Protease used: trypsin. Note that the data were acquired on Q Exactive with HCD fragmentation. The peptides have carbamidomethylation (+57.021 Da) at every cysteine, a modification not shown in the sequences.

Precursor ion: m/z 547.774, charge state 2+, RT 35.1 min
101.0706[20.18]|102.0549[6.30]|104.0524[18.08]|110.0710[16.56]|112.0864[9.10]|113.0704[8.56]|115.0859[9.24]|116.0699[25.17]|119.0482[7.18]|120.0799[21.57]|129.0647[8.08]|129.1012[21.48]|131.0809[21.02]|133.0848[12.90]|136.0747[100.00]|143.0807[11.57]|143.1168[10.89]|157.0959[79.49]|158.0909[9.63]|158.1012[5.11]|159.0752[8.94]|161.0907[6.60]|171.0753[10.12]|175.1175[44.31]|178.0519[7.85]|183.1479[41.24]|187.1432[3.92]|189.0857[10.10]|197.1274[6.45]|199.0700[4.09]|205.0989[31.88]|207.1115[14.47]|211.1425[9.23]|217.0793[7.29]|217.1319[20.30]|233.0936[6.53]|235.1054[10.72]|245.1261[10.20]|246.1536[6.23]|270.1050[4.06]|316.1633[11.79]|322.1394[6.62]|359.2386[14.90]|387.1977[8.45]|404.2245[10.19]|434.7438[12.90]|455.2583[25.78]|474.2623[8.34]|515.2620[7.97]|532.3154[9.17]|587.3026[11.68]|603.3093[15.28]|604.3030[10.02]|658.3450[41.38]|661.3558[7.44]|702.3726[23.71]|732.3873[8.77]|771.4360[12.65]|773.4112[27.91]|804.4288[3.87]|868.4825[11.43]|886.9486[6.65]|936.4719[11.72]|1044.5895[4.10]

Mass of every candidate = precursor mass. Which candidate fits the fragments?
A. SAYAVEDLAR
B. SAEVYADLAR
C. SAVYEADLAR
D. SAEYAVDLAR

A, i.e. SAYAVEDLAR.

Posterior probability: 0.99
Identified fragments:
| m/z | ion |
|---|---|
| 102.0549 | immonium E |
| 112.0864 | immonium R-NH3 |
| 131.0809 | a2 |
| 136.0747 | immonium Y |
| 158.0909 | y1-NH3 |
| 159.0752 | b2 |
| 175.1175 | y1 |
| 246.1536 | y2 |
| 322.1394 | b3 |
| 359.2386 | y3 |
| 474.2623 | y4 |
| 603.3093 | y5 |
| 702.3726 | y6 |
| 773.4112 | y7 |
| 936.4719 | y8 |